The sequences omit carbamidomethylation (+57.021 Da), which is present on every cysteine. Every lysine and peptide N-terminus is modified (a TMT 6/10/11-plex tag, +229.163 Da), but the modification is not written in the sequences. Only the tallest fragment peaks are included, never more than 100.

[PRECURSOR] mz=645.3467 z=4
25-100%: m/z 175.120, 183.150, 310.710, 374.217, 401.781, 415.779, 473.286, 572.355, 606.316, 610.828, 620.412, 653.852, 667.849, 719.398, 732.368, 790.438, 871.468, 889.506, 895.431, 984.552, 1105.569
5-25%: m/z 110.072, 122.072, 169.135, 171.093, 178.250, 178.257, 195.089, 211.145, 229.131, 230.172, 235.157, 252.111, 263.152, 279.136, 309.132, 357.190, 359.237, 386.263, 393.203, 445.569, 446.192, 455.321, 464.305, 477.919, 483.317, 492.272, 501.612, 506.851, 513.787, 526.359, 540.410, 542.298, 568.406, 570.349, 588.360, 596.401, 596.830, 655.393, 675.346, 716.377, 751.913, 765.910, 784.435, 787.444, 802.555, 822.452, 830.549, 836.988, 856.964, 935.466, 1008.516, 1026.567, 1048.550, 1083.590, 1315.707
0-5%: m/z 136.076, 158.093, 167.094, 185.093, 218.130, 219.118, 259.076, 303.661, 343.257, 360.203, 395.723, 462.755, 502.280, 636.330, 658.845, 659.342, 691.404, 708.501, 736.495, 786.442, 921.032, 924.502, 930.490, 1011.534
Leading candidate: M(+31.99)VNIAVHGHNPVLSEM(+15.99)VVGAAR (fairly confident)
Modifications: dioxidation on M1 and oxidation on M16
Monoisotopic mass: 2577.3359 Da
Precursor error: +8.5 ppm
Intensity explained: 51%
Protein match: Carbon monoxide dehydrogenase (Dhaf_2798, B8FXA3)
Residues: 274-295
Species: Desulfitobacterium hafniense
Explained peaks:
110.072 Imm-H
158.093 y1-NH3+
167.094 internal HG-CO
175.120 y1+
195.089 internal HG
229.131 y2-NH3+
230.172 whole tag
252.111 internal HN
309.132 internal GHN
357.190 y4-NH3+
360.203 y7++
374.217 y4+
393.203 b1+
445.569 b10+++
446.192 internal HGHN
473.286 y5+
477.919 b11+++
492.272 b2+
513.787 b7++
542.298 b8++
572.355 y6+
606.316 b3+
610.828 b9++
655.393 y7-CH4SO+
658.845 b10-H2O++
659.342 b10-NH3++
667.849 b10++
691.404 a4+
716.377 b11++
719.398 b4+
765.910 b12++
784.435 y8-CH4SO+
790.438 b5+
822.452 b13++
856.964 b14-H2O++
871.468 y9-CH4SO+
889.506 b6+
930.490 b15++
935.466 y9+
984.552 y10-CH4SO+
1026.567 b7+
1048.550 y10+
1083.590 b8+

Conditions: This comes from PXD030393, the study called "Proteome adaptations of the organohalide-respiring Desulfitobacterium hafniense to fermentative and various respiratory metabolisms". In terms of species, the sample is from Desulfitobacterium hafniense DCB-2. Experimental condition: strain: DCB-2; material: cells; extract: OFF-Gel peptide fraction; fraction: 10. The proteins were cleaved with trypsin. MS instrument: Orbitrap Fusion Lumos | fragmentation: HCD.